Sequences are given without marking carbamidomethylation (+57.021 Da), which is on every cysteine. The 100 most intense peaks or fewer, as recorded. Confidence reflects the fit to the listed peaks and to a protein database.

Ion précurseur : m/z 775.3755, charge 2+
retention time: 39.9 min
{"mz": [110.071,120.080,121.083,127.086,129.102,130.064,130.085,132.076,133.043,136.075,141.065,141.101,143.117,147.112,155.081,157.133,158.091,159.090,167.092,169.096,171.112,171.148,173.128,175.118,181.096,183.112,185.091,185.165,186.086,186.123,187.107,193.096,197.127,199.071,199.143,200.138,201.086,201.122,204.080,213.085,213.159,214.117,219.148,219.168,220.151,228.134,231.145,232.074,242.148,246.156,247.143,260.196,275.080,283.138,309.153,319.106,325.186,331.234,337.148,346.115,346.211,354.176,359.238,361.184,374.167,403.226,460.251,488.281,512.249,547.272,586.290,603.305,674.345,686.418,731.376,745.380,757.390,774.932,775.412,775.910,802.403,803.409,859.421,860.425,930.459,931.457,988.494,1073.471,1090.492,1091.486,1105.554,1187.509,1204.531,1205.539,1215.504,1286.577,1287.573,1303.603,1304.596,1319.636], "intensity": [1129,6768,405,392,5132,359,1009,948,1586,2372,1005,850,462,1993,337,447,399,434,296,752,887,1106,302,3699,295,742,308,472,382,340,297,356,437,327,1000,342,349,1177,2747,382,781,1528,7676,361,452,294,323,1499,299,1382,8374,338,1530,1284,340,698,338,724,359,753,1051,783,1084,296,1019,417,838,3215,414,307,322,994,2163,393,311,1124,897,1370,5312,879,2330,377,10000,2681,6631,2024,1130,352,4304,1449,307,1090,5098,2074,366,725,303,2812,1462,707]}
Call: FVVNCAGGAADEIAR
ID confidence: 99%
Molecular formula: C65H104N20O22S
Calculated monoisotopic mass: 1548.7355 Da
Intensity explained: 68%
Protein: Glycerol-3-phosphate dehydrogenase (PHATRDRAFT_38067, B7G4V0)
Order taken from the database: F1-V2
Annotation:
imm. F: 120.080
imm. F 13C: 121.083
imm. C(cam): 133.043
y1-NH3: 158.091
internal-VV-CO: 171.148
y1: 175.118
internal-AGG: 186.086
internal-VN-CO: 186.123
internal-VV: 199.143
internal-CA-CO: 204.080
internal-VN: 214.117
a2: 219.148
a2 13C: 220.151
internal-CA: 232.074
y2: 246.156
b2: 247.143
internal-NC: 275.080
internal-NCA: 346.115
b3: 346.211
y3: 359.238
b4: 460.251
y4: 488.281
y5: 603.305
y6: 674.345
y7: 745.380
y8: 802.403
y8 13C: 803.409
y9: 859.421
y9 13C: 860.425
y10: 930.459
y10 13C: 931.457
y11-NH3: 1073.471
y11: 1090.492
y11 13C: 1091.486
y12-NH3: 1187.509
y12: 1204.531
y12 13C: 1205.539
b13-H2O: 1286.577
b13-H2O 13C: 1287.573
y13: 1303.603
y13 13C: 1304.596

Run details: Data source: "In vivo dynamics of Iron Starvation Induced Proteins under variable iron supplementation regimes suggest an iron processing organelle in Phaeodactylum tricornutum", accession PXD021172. The sample was obtained from Phaeodactylum tricornutum. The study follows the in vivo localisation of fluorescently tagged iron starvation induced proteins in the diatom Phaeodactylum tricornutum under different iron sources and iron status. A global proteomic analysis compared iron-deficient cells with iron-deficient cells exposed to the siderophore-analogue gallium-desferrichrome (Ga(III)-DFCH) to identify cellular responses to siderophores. Sample details: material: cells. The enzyme used for digestion was trypsin. Instrument: Q Exactive Plus.